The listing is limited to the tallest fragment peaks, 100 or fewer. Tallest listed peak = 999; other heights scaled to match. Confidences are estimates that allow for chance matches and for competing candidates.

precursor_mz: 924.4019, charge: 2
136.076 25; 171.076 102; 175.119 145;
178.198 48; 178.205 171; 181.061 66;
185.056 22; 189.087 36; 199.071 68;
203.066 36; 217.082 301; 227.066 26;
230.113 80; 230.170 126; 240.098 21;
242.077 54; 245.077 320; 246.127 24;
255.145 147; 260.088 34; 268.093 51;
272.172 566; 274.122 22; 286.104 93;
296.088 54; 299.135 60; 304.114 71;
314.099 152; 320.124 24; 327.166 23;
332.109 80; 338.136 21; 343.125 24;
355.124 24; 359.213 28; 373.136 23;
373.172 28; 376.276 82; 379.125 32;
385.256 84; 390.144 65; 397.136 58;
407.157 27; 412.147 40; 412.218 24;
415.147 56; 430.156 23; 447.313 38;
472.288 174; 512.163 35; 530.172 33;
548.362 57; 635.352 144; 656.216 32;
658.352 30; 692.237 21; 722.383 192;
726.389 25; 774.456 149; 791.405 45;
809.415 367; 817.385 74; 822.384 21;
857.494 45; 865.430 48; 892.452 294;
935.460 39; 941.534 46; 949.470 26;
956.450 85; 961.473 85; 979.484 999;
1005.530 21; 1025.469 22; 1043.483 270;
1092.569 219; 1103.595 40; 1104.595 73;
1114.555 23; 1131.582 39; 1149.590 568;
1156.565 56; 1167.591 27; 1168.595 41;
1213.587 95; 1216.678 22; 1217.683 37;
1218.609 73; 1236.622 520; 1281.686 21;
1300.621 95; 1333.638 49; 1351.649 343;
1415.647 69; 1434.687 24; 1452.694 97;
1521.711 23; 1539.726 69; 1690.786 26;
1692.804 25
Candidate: DESTDSGLSM[+15.9949]SSYSIPR
Confidence: 99%
Modified residues: oxidation on M10 | Theoretical neutral mass: 1846.7891 Da | Mass error: +0.1 ppm | Intensity explained: 71% | Cleavages seen: 15 of 16 | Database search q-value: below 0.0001 | From protein: Transcriptional coactivator YAP1 (Yap1, P46938) | Species: Mus musculus
What each peak is: 979.484 y9-CH4SO+, 1149.590 y11-CH4SO+, 272.172 y2+, 1236.622 y12-CH4SO+, 809.415 y7+, 1351.649 y13-CH4SO+, 245.077 b2+, 217.082 a2+, 892.452 y8-CH4SO+, 1043.483 y9+, 1092.569 y10-CH4SO+, 722.383 y6+, 472.288 y4+, 314.099 b3-H2O+, 255.145 y2-NH3+, 175.119 y1+, 635.352 y5+, 1452.694 y14-CH4SO+, 1300.621 y12+, 1213.587 y11+, 956.450 y8+, 385.256 y3+, 332.109 b3+, 304.114 a3+, 1539.726 y15-CH4SO+, 1415.647 y13+, 1156.565 y10+, 415.147 b4-H2O+, 242.077 int(DSG-H2O), 791.405 y7-H2O+, 260.088 int(DSG), 530.172 b5-H2O+, 373.172 int(DSGL), 227.066 b2-H2O+, 136.076 imm(Y), 320.124 int(SSY-H2O), 1025.469 y9-H2O+, 338.136 int(SSY), 692.237 b7+

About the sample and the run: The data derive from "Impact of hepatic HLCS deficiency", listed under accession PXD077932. Species sampled: Mus musculus. Recorded for this sample: run type: fraction series; material: liver; genotype: Hlcs floxed; time: 24 h fasted; tmt mix: eGFP-injected control and iCre-injected Hlcs liver knockout; fraction: 21. Protein cleavage by trypsin. The fragmentation method was HCD, and the measurements were made on Orbitrap Fusion Lumos.